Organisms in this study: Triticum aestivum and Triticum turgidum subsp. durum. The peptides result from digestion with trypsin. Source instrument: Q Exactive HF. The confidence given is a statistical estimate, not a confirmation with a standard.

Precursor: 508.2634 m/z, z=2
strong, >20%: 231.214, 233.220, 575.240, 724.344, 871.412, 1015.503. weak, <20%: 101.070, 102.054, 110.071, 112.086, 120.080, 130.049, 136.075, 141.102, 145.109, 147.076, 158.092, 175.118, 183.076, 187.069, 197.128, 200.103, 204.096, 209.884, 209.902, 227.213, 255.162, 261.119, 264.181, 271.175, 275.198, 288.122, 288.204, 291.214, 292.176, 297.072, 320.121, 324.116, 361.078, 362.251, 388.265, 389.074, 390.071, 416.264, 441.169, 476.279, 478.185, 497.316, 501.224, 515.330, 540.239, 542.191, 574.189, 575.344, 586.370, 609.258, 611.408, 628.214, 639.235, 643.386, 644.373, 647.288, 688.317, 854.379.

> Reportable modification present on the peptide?
Yes, it bears an iTRAQ 4-plex tag on the N-terminus and methylthio (MMTS) blocking on C2.

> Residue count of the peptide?
The peptide is 7 residues long.

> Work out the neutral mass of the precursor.
1014.512 Da = 2 × (m/z − 1.00728).

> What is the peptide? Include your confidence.
[+144.1021]-FC[+45.9877]VSTLR
Reliability: high
Other candidates: none

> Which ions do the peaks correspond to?
y6 724.344; y1 175.118; immonium F 120.080; intact tag 145.109; y5 575.344; b1 292.176; b4-H2O 609.258; y4 476.279; a1 264.181; b3 540.239; y1-NH3 158.092; b2 441.169; y2-NH3 271.175; y2 288.204; immonium R-NH3 112.086